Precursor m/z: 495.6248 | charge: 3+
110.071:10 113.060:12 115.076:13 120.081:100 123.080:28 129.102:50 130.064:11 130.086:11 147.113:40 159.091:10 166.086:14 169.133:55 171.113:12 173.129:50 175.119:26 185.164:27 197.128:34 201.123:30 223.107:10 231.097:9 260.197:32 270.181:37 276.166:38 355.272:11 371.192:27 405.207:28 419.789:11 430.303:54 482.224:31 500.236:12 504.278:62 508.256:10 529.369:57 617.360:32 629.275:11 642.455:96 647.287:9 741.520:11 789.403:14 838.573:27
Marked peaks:
- 147.113: y1
- 260.197: y2
- 430.303: y4
- 529.369: y5
- 642.455: y6
- 741.520: y7
- 838.573: y8
- 419.789: y8 2+
- 647.287: b6
- 129.102: y1-H2O
- 130.086: y1-NH3
- 355.272: y3-H2O
- 500.236: b5-H2O
- 629.275: b6-H2O
- 270.181: internal-IVG
Proposed peptides:
1. ESSLTEPVIVGLLK (secure, 99%)
Formula: C67H117N15O22 | Calculated monoisotopic mass: 1483.8498 Da | Precursor error: +1.9 ppm | Intensity explained: 40% | Bond coverage: 7 of 13 | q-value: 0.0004 | Protein: Serine/threonine-protein phosphatase 2A 56 kDa regulatory subunit (Ppp2r5d, Q7TNL5) | Organism: Mus musculus | Neutral mass: 1483.853 Da | Residues the ladder does not order: E1-E6, G11-L12

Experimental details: organism=Mus musculus. Sample conditions: material: whole brain; genotype: microglia-specific Grb2 knockout (Cx3cr1-Cre Grb2 fl/fl); health: hydrocephalus. The digest was prepared with trypsin. Measured on Q Exactive Plus (HCD).